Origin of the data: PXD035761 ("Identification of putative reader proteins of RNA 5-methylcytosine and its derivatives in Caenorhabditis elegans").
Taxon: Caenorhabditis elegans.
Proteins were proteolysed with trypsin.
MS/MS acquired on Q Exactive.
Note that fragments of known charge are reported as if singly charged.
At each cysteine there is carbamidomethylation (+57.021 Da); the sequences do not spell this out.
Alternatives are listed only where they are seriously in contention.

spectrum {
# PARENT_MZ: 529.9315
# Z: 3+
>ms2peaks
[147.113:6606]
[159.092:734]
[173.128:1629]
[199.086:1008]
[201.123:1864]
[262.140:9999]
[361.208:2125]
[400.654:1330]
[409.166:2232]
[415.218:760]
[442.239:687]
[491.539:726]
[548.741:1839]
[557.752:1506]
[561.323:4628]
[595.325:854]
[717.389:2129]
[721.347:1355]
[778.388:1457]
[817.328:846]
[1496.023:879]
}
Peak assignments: y1 (147.113) | y2 (262.140) | y3 (361.208) | y5 (561.323) | y10(2+) (595.325) | b6 (817.328) | b6(2+) (409.166) | b9(2+) (557.752) | b12(2+) (721.347) | b6-17(2+) (400.654) | b9-18(2+) (548.741) | int. IS-28 (173.128) | int. IS (201.123) | int. SLVD (415.218) | Imm-W (159.092)
Likeliest peptide: N[-17.0265]WDFRDPISLVDK
P(correct): 0.70
Could also be: none
Observed mass: 1586.773 Da